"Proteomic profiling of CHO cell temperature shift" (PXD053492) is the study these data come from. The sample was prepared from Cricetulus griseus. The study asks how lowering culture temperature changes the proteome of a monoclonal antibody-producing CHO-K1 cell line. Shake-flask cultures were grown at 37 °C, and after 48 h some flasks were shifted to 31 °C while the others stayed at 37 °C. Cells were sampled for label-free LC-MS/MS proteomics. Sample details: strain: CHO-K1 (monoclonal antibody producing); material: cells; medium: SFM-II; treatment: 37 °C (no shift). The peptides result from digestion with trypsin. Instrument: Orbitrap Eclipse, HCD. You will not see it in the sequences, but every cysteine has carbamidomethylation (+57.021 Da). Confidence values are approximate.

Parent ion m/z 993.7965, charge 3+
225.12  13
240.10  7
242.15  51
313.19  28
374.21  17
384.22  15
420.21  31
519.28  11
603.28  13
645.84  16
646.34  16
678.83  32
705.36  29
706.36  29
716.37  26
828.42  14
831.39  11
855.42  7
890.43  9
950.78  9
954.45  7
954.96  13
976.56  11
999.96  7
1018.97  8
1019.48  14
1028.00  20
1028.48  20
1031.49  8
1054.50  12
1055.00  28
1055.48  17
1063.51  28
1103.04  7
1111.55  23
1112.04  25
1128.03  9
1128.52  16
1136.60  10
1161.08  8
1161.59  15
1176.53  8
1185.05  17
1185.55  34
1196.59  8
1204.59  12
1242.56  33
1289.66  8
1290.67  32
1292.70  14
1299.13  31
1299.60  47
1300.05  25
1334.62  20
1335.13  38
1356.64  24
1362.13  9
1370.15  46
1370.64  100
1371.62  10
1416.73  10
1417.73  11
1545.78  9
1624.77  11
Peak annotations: none
Peptide: none found